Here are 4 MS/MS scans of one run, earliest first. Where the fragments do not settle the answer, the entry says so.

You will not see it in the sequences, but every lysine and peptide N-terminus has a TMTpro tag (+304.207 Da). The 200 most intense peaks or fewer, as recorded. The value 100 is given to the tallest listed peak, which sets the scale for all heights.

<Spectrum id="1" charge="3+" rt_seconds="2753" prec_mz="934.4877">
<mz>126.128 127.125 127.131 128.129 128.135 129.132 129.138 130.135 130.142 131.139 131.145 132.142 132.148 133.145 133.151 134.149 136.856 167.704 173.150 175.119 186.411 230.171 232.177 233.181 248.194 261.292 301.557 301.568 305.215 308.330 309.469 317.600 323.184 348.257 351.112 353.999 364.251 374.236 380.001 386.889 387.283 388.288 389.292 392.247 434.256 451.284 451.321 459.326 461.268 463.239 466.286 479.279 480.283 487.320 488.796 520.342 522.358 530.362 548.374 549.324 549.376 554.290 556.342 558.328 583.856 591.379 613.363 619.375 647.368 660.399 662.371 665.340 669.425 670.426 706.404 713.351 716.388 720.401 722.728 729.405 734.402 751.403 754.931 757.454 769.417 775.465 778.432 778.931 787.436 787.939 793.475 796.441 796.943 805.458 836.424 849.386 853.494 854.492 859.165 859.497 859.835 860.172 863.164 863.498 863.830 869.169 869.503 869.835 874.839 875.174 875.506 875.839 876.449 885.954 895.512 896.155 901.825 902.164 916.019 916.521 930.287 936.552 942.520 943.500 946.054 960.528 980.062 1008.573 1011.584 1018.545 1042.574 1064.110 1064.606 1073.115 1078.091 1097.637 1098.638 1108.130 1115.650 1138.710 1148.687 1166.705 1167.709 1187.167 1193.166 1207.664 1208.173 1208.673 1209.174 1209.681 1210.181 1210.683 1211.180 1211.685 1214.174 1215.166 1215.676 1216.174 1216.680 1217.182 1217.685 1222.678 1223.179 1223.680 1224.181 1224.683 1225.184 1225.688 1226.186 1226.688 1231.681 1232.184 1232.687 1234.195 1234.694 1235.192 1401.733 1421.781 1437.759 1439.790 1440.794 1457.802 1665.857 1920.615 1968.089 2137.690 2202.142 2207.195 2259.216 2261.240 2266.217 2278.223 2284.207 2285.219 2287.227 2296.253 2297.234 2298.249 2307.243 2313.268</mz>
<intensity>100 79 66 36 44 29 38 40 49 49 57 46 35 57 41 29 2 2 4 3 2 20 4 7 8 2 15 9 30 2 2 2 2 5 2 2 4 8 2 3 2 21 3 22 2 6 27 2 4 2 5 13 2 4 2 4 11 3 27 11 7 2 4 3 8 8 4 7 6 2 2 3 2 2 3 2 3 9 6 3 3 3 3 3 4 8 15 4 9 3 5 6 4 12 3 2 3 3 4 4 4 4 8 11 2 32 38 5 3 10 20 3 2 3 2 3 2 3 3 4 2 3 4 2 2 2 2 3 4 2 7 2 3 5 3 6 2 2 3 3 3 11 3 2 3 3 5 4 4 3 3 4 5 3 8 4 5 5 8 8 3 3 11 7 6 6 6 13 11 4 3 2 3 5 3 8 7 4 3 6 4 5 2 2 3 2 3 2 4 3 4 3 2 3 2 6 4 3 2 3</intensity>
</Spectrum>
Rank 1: SSPASKPGST[+79.9663]PSRPSS[+79.9663]AK
Confidence: low, 50%
Close rivals: SSPASKPGS[+79.9663]TPSRPSS[+79.9663]AK (very low, 25%); SSPASKPGST[+79.9663]PSRPS[+79.9663]SAK (very low, 5%); SSPASKPGSTPS[+79.9663]RPSS[+79.9663]AK (very low, 5%)
The site of the modification is ambiguous.
Source protein: Microtubule-associated protein RP/EB family member 2 (Mapre2, Q8R001)
Fragment ions (top candidate):
451.321: y1
522.358: y2
392.247: b1
479.279: b2
647.368: b4
734.402: b5
1166.705: b6
583.856: b6²⁺
591.379: y3-H3PO4
775.465: y5-H3PO4
466.286: y6-H3PO4²⁺
1115.650: y8-H3PO4
461.268: b2-H2O
716.388: b5-H2O
1148.687: b6-H2O
916.019: b13-H3PO4²⁺
364.251: a1
451.284: a2
619.375: a4
706.404: a5
1138.710: a6
901.825: precursor-H3PO4³⁺
305.215: tag ion
126.128: reporter
127.125: reporter
127.131: reporter
128.129: reporter
128.135: reporter
129.132: reporter
129.138: reporter
130.135: reporter
130.142: reporter
131.139: reporter
131.145: reporter
132.142: reporter
132.148: reporter
133.145: reporter
133.151: reporter
134.149: reporter
480.283: b2 iso1
902.164: precursor-H3PO4³⁺ iso1
916.521: b13-H3PO4²⁺ iso1
1167.709: b6 iso1

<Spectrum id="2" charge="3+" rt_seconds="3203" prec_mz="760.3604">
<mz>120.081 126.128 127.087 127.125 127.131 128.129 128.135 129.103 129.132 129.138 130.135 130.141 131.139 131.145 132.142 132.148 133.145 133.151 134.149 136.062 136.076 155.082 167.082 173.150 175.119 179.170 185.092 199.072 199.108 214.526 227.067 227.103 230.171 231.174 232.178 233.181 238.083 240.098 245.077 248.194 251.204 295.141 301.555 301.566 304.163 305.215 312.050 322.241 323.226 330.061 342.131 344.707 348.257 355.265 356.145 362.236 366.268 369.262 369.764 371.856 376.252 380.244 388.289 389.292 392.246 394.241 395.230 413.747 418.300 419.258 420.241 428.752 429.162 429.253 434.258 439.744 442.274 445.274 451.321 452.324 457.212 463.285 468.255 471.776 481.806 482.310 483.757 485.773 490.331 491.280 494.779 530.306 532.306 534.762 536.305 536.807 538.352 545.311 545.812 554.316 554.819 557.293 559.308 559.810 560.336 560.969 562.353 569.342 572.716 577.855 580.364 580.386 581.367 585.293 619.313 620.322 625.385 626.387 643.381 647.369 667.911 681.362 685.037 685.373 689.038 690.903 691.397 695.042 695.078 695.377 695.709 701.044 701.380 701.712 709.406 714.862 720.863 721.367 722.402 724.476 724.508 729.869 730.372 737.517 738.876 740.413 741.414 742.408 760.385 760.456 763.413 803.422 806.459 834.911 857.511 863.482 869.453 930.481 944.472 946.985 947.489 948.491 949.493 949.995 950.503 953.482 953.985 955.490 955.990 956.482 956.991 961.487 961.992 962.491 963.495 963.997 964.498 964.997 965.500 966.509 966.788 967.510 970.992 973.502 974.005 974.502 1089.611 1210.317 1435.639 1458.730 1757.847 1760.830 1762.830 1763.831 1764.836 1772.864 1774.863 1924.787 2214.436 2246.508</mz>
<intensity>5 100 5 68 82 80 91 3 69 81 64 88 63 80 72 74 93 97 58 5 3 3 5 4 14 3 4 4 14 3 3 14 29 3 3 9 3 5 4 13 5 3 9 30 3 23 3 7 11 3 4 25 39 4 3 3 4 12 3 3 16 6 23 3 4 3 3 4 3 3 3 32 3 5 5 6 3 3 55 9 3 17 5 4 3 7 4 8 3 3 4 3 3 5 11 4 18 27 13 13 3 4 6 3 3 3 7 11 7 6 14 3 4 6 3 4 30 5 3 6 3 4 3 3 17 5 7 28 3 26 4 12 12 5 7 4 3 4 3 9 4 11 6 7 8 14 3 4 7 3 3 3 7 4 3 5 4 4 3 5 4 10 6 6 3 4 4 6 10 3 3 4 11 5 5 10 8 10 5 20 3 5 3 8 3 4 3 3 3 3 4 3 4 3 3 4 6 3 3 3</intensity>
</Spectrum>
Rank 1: ASS[+79.9663]RVS[+79.9663]GGFPEDSSK
Confidence: fairly high, 95%
Modified residues: phosphorylation on S3 and phosphorylation on S6; Backbone bonds with an ion: 9 of 14; Source protein: Syntaxin-7 (Stx7, O70439)
Fragment ions:
451.321: y1
538.352: y2
625.385: y3
740.413: y4
869.453: y5
966.509: y6
483.757: y6²⁺
557.293: y7²⁺
376.252: b1
463.285: b2
722.402: y4-H2O
948.491: y6-H2O
445.274: b2-H2O
532.306: b3-H3PO4
344.707: b4-H3PO4²⁺
394.241: b5-H3PO4²⁺
534.762: b8-H3PO4²⁺
348.257: a1
342.131: int. PED
429.162: int. PEDS
120.081: immonium F
305.215: tag ion
126.128: reporter
127.125: reporter
127.131: reporter
128.129: reporter
128.135: reporter
129.132: reporter
129.138: reporter
130.135: reporter
130.141: reporter
131.139: reporter
131.145: reporter
132.142: reporter
132.148: reporter
133.145: reporter
133.151: reporter
134.149: reporter
452.324: y1 iso1
626.387: y3 iso1
741.414: y4 iso1
949.493: y6-H2O iso1
950.503: y6-H2O iso2
967.510: y6 iso1

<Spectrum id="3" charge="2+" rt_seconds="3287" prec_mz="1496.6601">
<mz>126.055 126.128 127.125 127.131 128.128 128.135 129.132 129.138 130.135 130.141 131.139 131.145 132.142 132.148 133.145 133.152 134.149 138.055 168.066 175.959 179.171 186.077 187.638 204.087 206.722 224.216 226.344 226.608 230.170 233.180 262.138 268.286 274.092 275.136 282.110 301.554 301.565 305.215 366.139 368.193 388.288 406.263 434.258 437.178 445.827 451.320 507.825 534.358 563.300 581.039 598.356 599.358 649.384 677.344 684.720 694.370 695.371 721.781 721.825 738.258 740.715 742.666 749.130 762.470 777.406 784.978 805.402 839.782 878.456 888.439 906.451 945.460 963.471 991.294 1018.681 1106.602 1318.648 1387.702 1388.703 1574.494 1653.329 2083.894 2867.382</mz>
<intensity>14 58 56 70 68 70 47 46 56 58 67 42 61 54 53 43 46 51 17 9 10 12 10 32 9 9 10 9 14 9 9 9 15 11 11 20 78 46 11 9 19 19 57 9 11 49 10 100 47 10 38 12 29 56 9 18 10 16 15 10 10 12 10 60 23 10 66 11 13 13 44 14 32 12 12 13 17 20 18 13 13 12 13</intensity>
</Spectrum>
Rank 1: EENQTGPTTT[+79.9663]PS[+79.9663]DTQDLDM[+15.9949]K
Confidence: very low, 15%
Close rivals: EENQTGPTTT[+79.9663]PSDT[+79.9663]QDLDM[+15.9949]K (very low, 15%); EENQTGPT[+79.9663]TT[+79.9663]PSDTQDLDM[+15.9949]K (very low, 10%); EENQTGPTT[+79.9663]T[+79.9663]PSDTQDLDM[+15.9949]K (very low, 10%)
The site of the modification is ambiguous.
Fragment ions (top candidate):
451.320: y1
598.356: y2
434.258: b1
563.300: b2
677.344: b3
805.402: b4
906.451: b5
963.471: b6
534.358: y2-CH4SO
649.384: y3-CH4SO
695.371: y3-H2O
762.470: y4-CH4SO
1106.602: y7-CH4SO
888.439: b5-H2O
945.460: b6-H2O
406.263: a1
777.406: a4
878.456: a5
305.215: tag ion
126.128: reporter
127.125: reporter
127.131: reporter
128.128: reporter
128.135: reporter
129.132: reporter
129.138: reporter
130.135: reporter
130.141: reporter
131.139: reporter
131.145: reporter
132.142: reporter
132.148: reporter
133.145: reporter
133.152: reporter
134.149: reporter
599.358: y2 iso1

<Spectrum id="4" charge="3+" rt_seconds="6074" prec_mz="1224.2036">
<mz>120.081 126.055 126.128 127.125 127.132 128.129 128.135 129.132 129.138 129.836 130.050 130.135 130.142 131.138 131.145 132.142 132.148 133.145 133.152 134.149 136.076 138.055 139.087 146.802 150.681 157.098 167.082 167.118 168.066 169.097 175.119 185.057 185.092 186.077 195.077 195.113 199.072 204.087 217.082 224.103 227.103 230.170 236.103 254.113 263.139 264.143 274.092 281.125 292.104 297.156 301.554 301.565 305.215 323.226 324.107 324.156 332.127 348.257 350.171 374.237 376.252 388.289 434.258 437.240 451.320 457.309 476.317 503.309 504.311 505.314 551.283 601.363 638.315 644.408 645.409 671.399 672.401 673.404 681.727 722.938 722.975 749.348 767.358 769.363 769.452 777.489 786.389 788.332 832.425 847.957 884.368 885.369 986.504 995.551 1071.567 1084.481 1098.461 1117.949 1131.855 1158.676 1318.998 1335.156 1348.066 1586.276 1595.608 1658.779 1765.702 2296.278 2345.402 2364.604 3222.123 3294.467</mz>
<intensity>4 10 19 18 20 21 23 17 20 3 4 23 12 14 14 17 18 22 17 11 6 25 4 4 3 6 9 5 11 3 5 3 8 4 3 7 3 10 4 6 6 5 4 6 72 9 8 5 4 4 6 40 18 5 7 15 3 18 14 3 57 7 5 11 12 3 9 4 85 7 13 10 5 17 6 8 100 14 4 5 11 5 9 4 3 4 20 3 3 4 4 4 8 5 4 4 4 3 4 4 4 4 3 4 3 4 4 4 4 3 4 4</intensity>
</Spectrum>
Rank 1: AQPAPPELNSESEDYS[+79.9663]PSSSETVRS[+79.9663]PNSPF
Confidence: very low, 25%
Close rivals: AQPAPPELNS[+79.9663]ESEDYSPSSSETVRS[+79.9663]PNSPF (very low, 15%); AQPAPPELNSESEDY[+79.9663]SPSSSETVRS[+79.9663]PNSPF (very low, 10%); AQPAPPELNSESEDYSPSSS[+79.9663]ETVRS[+79.9663]PNSPF (very low, 10%)
The site of the modification is ambiguous.
Fragment ions (top candidate):
263.139: y2
350.171: y3
884.368: y7
1084.481: y9
376.252: b1
504.311: b2
601.363: b3
672.401: b4
769.452: b5
995.551: b7
786.389: y7-H3PO4
986.504: y9-H3PO4
348.257: a1
476.317: a2
644.408: a4
157.098: int. PS-CO
167.082: int. PS-H2O
167.118: int. PP-CO
169.097: int. PA
185.092: int. PS
195.113: int. PP
199.072: int. SE-H2O
217.082: int. SE
227.103: int. PE
297.156: int. QPA
324.107: int. RS[+79.9663]
324.156: int. PPE
437.240: int. PPEL
551.283: int. PPELN
638.315: int. PPELNS
120.081: immonium F
136.076: immonium Y
305.215: tag ion
126.128: reporter
127.125: reporter
127.132: reporter
128.129: reporter
128.135: reporter
129.132: reporter
129.138: reporter
130.135: reporter
130.142: reporter
131.138: reporter
131.145: reporter
132.142: reporter
132.148: reporter
133.145: reporter
133.152: reporter
134.149: reporter
264.143: y2 iso1
505.314: b2 iso1
645.409: a4 iso1
673.404: b4 iso1
885.369: y7 iso1

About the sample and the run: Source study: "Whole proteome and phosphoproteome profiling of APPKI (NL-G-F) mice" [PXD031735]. Species of origin: Mus musculus. The proteins were cleaved with trypsin. The mass spectrometer used was Q Exactive HF, with HCD as the fragmentation method.